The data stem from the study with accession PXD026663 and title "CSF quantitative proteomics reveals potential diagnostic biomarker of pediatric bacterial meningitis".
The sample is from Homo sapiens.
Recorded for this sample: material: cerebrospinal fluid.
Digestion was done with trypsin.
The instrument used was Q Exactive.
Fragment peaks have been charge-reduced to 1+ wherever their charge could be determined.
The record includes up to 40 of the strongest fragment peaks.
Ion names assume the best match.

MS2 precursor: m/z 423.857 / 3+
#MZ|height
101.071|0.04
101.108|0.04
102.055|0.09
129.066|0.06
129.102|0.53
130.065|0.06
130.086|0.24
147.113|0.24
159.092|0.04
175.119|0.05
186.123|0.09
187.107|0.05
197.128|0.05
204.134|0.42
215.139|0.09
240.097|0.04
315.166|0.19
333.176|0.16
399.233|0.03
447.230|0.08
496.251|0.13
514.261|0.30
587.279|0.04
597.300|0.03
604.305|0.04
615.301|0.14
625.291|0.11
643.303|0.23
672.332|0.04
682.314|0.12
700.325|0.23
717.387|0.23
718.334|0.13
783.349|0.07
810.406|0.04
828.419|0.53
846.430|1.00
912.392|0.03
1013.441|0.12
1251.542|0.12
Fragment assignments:
mz,ion
175.119,y1+
447.230,y4+
912.392,y7+
1013.441,y8+
240.097,b2-NH3+
101.071,a1+
159.092,W immonium
Suggested sequence: QQTEWQSGQR plus a sodium ion in place of a proton (+21.982 Da), site not determined
Certainty: low, 40%
Measured neutral mass: 1268.549 Da